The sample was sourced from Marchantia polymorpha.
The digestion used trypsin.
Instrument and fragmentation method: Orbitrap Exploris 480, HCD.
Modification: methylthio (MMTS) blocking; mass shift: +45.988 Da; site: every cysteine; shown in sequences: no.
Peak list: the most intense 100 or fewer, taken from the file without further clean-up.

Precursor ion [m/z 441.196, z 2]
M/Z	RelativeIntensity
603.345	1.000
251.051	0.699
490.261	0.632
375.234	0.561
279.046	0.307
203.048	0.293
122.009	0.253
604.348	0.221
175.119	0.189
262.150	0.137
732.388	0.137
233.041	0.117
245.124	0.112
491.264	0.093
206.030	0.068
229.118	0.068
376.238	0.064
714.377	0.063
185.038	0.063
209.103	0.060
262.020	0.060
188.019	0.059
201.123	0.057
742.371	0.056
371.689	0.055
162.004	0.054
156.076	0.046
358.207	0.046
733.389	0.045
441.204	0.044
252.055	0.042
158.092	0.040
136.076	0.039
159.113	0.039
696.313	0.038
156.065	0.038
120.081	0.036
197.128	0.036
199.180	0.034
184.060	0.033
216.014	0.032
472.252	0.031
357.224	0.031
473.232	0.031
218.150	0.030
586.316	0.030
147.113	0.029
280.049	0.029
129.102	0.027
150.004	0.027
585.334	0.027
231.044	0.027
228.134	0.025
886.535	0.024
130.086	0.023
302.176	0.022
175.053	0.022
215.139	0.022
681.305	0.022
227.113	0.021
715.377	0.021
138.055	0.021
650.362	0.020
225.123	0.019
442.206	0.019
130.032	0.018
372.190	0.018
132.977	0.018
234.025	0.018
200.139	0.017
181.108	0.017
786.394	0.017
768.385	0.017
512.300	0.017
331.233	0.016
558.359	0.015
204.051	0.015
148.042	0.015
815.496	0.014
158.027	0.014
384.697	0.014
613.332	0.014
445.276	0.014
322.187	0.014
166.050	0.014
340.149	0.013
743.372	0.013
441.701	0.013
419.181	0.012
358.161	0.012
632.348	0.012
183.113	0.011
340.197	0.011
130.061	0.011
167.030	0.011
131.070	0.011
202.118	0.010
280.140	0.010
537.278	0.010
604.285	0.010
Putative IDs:
1) CELDLSR [99%]
PTMs: only the fixed ones
Formula: C34H60N10O13S2
Calculated monoisotopic mass: 880.3783 Da
Explained intensity: 70%
Cleavages seen: 6 of 6
Protein: RCK N-terminal domain-containing protein (MARPO_0055s0072, A0A2R6WVD4)
Protein's organism: Marchantia polymorpha
Residues whose order the peaks leave open: none
Matched peaks:
mz,ion
175.119,y1
262.150,y2
375.234,y3
490.261,y4
603.345,y5
302.176,y5++
732.388,y6
279.046,b2
158.092,y1-NH3
245.124,y2-NH3
357.224,y3-H2O
358.207,y3-NH3
472.252,y4-H2O
473.232,y4-NH3
585.334,y5-H2O
586.316,y5-NH3
714.377,y6-H2O
122.009,a1
251.051,a2
183.113,internal LS-H2O
201.123,internal LS
229.118,internal LD
340.149,internal ELD-H2O
358.161,internal ELD
252.055,a2 isotope
280.049,b2 isotope
376.238,y3 isotope
491.264,y4 isotope
604.348,y5 isotope
715.377,y6-H2O isotope
733.389,y6 isotope